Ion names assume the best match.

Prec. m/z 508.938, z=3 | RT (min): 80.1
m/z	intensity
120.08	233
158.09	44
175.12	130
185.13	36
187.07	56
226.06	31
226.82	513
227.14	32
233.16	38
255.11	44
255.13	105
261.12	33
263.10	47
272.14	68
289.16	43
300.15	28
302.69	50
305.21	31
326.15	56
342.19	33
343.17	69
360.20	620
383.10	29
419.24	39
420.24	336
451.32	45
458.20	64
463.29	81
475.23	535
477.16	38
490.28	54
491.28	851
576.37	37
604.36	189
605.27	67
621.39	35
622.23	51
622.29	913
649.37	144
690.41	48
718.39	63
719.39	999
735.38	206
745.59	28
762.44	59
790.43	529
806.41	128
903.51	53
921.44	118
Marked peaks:
175.12 → y1
289.16 → y2
360.20 → y3
475.23 → y4
622.29 → y5
735.38 → y6
806.41 → y7
921.44 → y8
420.24 → b1
491.28 → b2
604.36 → b3
719.39 → b4
790.43 → b5
903.51 → b6
158.09 → y1-17
272.14 → y2-17
342.19 → y3-18
343.17 → y3-17
458.20 → y4-17
605.27 → y5-17
463.29 → a2
576.37 → a3
185.13 → int AI
187.07 → int DA
263.10 → int FD
300.15 → int AID
120.08 → imm. F
305.21 → cleaved tag
Putative peptide: [TMTpro]-DAIDALFDANR (0.99)
Molecular formula: C60[13C]7H106N16[15N]2O22; Monoisotopic mass: 1523.7905 Da; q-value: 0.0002; Stretches of unproven order: none

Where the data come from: Cleavage enzyme: trypsin. MS/MS acquired on Orbitrap Fusion Lumos.